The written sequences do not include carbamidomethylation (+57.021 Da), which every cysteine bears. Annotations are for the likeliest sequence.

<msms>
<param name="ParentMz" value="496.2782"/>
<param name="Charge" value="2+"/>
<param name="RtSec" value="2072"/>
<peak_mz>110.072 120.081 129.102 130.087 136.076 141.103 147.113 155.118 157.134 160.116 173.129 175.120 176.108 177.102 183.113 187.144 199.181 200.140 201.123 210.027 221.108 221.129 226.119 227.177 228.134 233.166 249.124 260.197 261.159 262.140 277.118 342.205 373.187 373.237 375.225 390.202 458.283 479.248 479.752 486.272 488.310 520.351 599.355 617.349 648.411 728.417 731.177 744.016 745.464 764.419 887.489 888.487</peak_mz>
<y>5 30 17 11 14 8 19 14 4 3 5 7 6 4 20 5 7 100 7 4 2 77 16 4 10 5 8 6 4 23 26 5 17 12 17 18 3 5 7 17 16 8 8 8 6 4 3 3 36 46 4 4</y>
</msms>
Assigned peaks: 147.11 is y1, 262.14 is y2, 375.23 is y3, 488.31 is y4, 617.35 is y5, 764.42 is y6, 228.13 is b2, 129.10 is y1-H2O, 130.09 is y1-NH3, 200.14 is a2, 342.21 is internal IID, 390.20 is internal IFE, 120.08 is Imm-F
Possible peptides:
1) NIFEIIDK 99%
PTMs: none
Formula: C46H74N10O14
Calculated monoisotopic mass: 990.5386 Da
Error: +3.3 ppm
Intensity explained: 45%
Precursor neutral mass: 990.542 Da
Order not shown by the fragments: N1-I2

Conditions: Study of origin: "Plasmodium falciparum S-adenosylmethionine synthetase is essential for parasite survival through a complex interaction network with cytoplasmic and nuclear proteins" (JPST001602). The sample: organism: Plasmodium falciparum; strain: NF54; extract: streptavidin pull-down of biotinylated proteins; method: nanoLC-MS/MS Orbitrap Exploris 480 DDA positive mode. The sample was digested using trypsin. Fragmentation used: HCD.